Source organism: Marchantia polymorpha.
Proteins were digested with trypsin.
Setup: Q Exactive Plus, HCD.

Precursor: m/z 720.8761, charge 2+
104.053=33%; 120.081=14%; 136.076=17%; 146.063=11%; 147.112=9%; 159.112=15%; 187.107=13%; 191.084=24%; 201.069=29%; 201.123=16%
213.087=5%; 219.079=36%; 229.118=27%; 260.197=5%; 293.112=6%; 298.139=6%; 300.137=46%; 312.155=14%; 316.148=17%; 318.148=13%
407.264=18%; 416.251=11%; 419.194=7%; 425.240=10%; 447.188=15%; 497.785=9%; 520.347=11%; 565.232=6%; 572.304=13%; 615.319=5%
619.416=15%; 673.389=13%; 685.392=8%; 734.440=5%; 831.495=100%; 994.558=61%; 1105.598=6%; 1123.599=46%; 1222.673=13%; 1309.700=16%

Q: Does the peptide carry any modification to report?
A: None to report.

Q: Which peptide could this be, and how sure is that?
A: {"MSVEYPDVLFLK": "99%"}

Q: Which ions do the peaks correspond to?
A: y1 = 147.112, y2 = 260.197, y3 = 407.264, y4 = 520.347, y5 = 619.416, y6 = 734.440, y7 = 831.495, y7++ = 416.251, y8 = 994.558, y8++ = 497.785, y9 = 1123.599, y10 = 1222.673, y11 = 1309.700, b2 = 219.079, b3 = 318.148, b4 = 447.188, y9-H2O = 1105.598, b2-H2O = 201.069, b3-H2O = 300.137, a2 = 191.084, a4 = 419.194, internal SV-CO = 159.112, internal SV = 187.107, internal VE-CO = 201.123, internal PD = 213.087, internal VE = 229.118, internal EY = 293.112, internal SVE-H2O = 298.139, internal PDV = 312.155, internal SVE = 316.148, internal PDVL = 425.240, internal PDVLF = 572.304, internal PDVLFL = 685.392, imm(M) = 104.053, imm(F) = 120.081, imm(Y) = 136.076

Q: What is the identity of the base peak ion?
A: The m/z 831.495 peak is y7, meaning the last 7 residues (PDVLFLK), charge 1+.